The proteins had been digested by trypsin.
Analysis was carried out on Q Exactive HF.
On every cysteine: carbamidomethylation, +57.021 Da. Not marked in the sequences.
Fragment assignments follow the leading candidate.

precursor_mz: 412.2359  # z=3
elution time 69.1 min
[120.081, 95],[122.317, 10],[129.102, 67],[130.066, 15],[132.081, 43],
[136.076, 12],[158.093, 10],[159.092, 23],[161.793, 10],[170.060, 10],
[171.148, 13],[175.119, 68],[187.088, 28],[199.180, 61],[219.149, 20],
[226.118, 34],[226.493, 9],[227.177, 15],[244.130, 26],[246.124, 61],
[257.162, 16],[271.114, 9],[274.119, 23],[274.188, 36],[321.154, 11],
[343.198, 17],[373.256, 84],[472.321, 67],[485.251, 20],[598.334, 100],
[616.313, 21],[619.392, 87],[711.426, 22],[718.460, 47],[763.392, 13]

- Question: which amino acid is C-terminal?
  It is arginine (R).

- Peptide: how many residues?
  It has 10 residues.

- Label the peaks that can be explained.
  y(1): 175.12
y(2): 274.19
y(3): 373.26
y(4): 472.32
y(5): 619.39
y(6): 718.46
b(2): 274.12
b(5): 616.31
y(1)-NH3: 158.09
y(2)-NH3: 257.16
a(2): 246.12
internal DK: 244.13
internal DKV: 343.20
immonium F: 120.08
immonium W: 159.09

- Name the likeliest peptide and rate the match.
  {"SWDKVFVVVR": "99%"}

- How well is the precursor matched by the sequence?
  Using the theoretical m/z of 412.2363, one obtains an error of -0.9 ppm.

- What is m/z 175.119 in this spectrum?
  m/z 175.119 corresponds to y(1), i.e. the last residue (R), charge 1+.

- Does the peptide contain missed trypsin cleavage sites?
  Missed sites: 1, after K4.